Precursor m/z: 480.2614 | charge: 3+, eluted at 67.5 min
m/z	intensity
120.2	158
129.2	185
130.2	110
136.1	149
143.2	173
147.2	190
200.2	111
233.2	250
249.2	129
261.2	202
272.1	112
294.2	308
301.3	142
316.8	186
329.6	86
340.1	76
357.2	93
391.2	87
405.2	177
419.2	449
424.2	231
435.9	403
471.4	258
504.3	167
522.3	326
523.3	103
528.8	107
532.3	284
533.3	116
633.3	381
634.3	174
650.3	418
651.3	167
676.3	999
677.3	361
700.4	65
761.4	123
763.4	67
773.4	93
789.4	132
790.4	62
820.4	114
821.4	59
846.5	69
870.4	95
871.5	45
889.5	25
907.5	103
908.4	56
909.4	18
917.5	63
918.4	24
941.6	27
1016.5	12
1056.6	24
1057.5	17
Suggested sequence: RDFLSGIQVEFK
Assignment confidence: 99%
Runners-up: -
Modifications: none
Formula: C66H103N17O19
Mass error: +0.5 ppm
Intensity explained: 59%
Backbone bonds with an ion: 10 of 11
Protein's organism: Mus musculus
Neutral mass: 1437.762 Da
Fragment assignments: 147.2: y1+, 294.2: y2+, 522.3: y4+, 650.3: y5+, 763.4: y6+, 820.4: y7+, 907.5: y8+, 272.1: b2+, 419.2: b3+, 532.3: b4+, 676.3: b6+, 789.4: b7+, 917.5: b8+, 1016.5: b9+, 405.2: y3-H2O+, 329.6: b6-H2O++, 129.2: a1+, 391.2: a3+, 504.3: y4-H2O+ or a4+, 120.2: immonium F, 523.3: y4+ isotope, 533.3: b4+ isotope, 651.3: y5+ isotope, 677.3: b6+ isotope, 790.4: b7+ isotope, 821.4: y7+ isotope, 908.4: y8+ isotope, 918.4: b8+ isotope

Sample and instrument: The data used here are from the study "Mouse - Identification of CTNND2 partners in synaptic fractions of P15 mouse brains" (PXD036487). Taxon: Mus musculus. Sample conditions: strain: Swiss; material: brain synaptic membrane fraction; time: postnatal day 15. enzyme=trypsin. Acquisition: HCD on Orbitrap Fusion. Expect fragment mass errors of up to 0.5 m/z.